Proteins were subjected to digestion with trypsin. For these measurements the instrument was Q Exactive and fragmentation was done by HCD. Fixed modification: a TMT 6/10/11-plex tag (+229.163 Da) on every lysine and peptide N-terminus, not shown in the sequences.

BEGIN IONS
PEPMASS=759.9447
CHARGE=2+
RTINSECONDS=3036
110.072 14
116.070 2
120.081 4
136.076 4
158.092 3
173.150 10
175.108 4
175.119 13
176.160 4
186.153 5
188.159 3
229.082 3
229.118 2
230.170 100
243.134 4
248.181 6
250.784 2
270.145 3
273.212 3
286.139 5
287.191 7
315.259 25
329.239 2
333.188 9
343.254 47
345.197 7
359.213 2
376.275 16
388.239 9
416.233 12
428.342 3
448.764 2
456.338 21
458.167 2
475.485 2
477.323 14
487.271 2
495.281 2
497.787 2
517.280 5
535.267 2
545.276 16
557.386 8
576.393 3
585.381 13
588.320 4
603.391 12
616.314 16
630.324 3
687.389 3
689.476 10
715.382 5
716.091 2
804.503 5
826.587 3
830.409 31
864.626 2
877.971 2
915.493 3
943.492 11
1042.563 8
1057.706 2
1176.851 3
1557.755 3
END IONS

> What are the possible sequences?
GEEAVDLVTK (high)

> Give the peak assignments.
230.170 (whole tag) | 286.139 (internal AVD) | 287.191 (b1) | 376.275 (y1) | 388.239 (a2) | 416.233 (b2) | 477.323 (y2) | 517.280 (a3) | 545.276 (b3) | 576.393 (y3) | 588.320 (a4) | 616.314 (b4) | 687.389 (a5) | 689.476 (y4) | 715.382 (b5) | 804.503 (y5) | 830.409 (b6) | 915.493 (a7) | 943.492 (b7) | 1042.563 (b8)

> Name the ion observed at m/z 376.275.
m/z 376.275 represents y1, namely the last residue (K), charge 1+.